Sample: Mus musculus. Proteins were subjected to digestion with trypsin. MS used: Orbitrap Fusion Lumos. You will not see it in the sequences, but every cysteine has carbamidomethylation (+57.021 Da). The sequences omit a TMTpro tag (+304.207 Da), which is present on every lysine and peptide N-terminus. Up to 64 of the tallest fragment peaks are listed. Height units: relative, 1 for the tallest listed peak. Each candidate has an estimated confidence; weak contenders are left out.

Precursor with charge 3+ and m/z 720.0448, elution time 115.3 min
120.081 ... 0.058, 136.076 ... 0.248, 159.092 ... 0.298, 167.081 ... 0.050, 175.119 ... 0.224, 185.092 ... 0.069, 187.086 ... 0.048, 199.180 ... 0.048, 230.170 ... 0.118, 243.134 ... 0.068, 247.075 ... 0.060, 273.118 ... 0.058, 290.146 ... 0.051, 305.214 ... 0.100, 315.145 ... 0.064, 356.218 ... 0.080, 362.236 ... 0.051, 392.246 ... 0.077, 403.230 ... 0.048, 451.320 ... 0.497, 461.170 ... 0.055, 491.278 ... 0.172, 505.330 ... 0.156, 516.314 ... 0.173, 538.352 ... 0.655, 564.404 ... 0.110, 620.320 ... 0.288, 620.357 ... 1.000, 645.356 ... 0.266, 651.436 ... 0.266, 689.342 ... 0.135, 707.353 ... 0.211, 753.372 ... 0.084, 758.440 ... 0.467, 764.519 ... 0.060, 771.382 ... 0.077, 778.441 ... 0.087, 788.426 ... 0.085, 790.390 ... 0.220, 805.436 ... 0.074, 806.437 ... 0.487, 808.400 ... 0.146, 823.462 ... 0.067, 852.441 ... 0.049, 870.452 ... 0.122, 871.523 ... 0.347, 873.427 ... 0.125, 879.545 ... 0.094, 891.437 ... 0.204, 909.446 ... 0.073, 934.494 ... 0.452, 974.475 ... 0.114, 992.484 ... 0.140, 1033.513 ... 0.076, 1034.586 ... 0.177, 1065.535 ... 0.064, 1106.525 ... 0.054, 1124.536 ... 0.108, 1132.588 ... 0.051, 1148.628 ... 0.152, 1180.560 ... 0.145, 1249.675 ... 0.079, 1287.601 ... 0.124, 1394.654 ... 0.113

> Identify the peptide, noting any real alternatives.
GEESTTTNYLIELIDR (prob. 0.99)

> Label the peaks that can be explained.
y6 758.440
y7 871.523
b3 620.320
y5 645.356
Y immonium 136.076
y1 175.119
b5-18 790.390
b4 707.353
b6-18 891.437
y8 1034.586
y4 516.314
b2 491.278
y9 1148.628
b5 808.400
b7-18 992.484
b4-18 689.342
b9 1287.601
b8 1124.536
cleaved tag 305.214
int LIE 356.218
y10 1249.675
b6 909.446
int IE 243.134
y2-17 273.118
b8-18 1106.525
y2 290.146
b1 362.236
y3 403.230
Further peaks fit a co-eluting peptide: SLDWQMDVDLLSK (3+, m/z 720.06): y1 451.320, b2 505.330, y2 538.352, b3 620.357, y3 651.436, y4 764.519, b4 806.437, y5 879.545, b5 934.494, b6 1065.535, b7 1180.560, b9 1394.654